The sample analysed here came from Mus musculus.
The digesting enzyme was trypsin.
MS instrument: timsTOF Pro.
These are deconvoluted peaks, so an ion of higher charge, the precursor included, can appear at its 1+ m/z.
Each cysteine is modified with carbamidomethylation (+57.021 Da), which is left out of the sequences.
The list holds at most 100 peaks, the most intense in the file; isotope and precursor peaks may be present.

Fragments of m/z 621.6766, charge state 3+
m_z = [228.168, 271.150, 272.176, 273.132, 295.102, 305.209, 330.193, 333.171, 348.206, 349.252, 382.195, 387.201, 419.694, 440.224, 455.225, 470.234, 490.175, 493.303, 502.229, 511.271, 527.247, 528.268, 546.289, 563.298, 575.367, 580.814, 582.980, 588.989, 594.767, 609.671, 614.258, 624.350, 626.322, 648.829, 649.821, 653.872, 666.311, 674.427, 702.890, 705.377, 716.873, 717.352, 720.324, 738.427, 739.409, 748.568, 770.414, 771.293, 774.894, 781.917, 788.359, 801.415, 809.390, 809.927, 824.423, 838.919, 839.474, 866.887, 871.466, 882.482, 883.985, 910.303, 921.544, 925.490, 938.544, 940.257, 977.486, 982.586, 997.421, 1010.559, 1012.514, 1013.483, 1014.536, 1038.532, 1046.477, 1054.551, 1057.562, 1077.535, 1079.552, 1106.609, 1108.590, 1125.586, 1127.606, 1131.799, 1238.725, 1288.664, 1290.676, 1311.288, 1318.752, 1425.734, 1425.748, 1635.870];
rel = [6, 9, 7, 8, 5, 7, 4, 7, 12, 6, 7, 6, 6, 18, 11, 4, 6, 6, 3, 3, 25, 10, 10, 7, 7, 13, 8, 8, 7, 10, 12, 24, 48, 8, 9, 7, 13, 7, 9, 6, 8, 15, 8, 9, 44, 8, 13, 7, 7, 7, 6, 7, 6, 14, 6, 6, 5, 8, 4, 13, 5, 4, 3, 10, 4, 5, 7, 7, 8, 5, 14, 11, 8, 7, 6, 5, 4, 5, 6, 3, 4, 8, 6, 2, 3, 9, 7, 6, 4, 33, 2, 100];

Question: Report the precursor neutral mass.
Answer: In daltons, 1862.008, from (m/z − 1.00728) × 3.

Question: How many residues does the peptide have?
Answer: The peptide is 16 residues long.

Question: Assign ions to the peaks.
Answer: b2 (228.168), y3 (333.171), internal-ISW (387.201), y4 (470.234), y5 (527.247), y10++ (563.298), b5 (575.367), internal-PLHYI (624.350), y6 (626.322), b6 (738.427), y7 (739.409), y14-NH3++ (809.927), y15++ (882.482), y8 (925.490), b8 (938.544), y9 (1012.514), b9-H2O (1106.609), y10-NH3 (1108.590), y10 (1125.586), y11 (1288.664), b11-H2O (1318.752), y12 (1425.734), y14 (1635.870)

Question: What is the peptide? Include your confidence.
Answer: VKPLHYISWLVGHEGK - 99%

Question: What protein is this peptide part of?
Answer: Nardilysin (Nrdc, Q8BHG1), residues 466 to 481.

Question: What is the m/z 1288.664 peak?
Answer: The peak at m/z 1288.664 is the ion y11, which here means the last 11 residues (YISWLVGHEGK), charge 1+.

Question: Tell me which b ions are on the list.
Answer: b2, b5, b6 and b8.

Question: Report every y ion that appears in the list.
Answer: y3, y4, y5, y6, y7, y8, y9, y10, y11, y12, y14 and y15.